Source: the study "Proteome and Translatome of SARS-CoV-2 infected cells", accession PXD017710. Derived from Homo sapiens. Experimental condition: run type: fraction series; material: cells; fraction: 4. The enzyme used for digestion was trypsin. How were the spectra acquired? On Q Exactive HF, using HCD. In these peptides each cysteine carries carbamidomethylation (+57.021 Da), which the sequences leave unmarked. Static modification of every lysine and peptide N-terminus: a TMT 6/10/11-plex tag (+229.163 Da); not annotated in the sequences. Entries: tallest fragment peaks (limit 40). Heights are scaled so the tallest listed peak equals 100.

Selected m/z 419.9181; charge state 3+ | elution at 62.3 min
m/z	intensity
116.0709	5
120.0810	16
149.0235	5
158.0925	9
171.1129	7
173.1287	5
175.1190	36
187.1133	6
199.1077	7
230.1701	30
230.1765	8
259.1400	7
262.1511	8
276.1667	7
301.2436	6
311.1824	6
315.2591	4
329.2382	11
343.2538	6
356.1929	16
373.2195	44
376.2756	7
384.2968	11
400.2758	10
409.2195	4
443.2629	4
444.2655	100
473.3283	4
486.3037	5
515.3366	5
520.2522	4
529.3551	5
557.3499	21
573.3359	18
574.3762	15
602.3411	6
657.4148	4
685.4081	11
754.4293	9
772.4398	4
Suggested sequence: VDLQSLPTR (almost certain)
PTMs: only the fixed ones; Precursor mass error: +2.6 ppm; Explained intensity: 73%; Taxon: Homo sapiens; Precursor neutral mass: 1256.732 Da
Peak identities:
m/z 175.12: y1
m/z 276.17: y2
m/z 373.22: y3
m/z 187.11: y3 2+
m/z 486.30: y4
m/z 573.34: y5
m/z 329.24: b1
m/z 444.27: b2
m/z 557.35: b3
m/z 685.41: b4
m/z 772.44: b5
m/z 158.09: y1-NH3
m/z 259.14: y2-NH3
m/z 356.19: y3-NH3
m/z 754.43: b5-H2O
m/z 301.24: a1
m/z 529.36: a3
m/z 657.41: a4
m/z 171.11: int(PT-CO)
m/z 199.11: int(PT)
m/z 230.17: intact tag